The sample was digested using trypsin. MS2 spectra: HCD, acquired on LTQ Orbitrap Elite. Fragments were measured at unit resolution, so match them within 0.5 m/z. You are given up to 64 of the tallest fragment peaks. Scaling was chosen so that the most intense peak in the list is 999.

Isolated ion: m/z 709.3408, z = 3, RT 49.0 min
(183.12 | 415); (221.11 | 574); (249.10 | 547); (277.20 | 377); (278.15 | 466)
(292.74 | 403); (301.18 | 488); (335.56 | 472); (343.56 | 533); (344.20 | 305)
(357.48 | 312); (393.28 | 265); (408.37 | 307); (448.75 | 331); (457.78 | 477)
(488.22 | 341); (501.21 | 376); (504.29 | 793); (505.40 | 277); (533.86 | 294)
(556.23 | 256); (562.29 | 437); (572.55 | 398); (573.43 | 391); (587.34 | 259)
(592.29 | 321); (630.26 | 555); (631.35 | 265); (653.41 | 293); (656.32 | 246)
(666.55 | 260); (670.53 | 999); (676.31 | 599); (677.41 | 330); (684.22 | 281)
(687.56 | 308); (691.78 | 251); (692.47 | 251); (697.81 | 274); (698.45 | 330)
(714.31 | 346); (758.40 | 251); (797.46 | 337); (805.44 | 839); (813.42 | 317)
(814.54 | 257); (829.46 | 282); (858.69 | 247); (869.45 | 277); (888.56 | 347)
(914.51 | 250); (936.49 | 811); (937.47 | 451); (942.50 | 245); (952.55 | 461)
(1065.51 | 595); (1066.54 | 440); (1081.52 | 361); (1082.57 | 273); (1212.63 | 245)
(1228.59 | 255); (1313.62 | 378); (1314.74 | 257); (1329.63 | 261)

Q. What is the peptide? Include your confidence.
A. M(ox)NKNPIVTFEMENGNIMK - very high, 99%

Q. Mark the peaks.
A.
y(2)	278.15
b(5) 2+	301.18
b(8) 2+	457.78
b(4)	504.29
y(5)	562.29
y(6)	676.31
y(6) 13C	677.41
b(6)	714.31
y(7)	805.44
b(7)	813.42
b(8)	914.51
y(8)	936.49
y(8) 13C	937.47
y(9)	1065.51
y(9) 13C	1066.54
y(10)	1212.63
y(11)	1313.62
y(11) 13C	1314.74

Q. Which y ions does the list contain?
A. y2, y5, y6, y7, y8, y9, y10 and y11.